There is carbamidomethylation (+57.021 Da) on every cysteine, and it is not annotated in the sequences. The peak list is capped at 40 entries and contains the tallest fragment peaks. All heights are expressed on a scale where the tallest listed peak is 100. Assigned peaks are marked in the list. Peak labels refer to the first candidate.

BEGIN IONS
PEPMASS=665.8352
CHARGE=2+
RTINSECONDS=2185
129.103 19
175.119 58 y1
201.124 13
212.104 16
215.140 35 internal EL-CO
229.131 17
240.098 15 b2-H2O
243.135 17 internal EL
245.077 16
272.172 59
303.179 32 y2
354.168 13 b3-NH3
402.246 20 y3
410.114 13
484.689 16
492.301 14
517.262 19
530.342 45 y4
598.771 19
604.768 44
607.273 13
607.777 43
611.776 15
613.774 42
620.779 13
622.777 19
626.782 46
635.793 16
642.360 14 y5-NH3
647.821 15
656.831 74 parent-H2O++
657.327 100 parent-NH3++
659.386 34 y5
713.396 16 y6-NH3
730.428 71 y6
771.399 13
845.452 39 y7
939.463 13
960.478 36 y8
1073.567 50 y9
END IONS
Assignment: QELDDAEKVQR
ID confidence: 99%
Formula: C54H91N17O22 | Monoisotopic mass: 1329.6525 Da | Share of listed intensity explained: 57% | Bond coverage: 9 of 10 | Observed mass: 1329.656 Da | Order not shown by the fragments: Q1-E2

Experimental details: The sample was obtained from Homo sapiens. MS2 fragmentation method: HCD.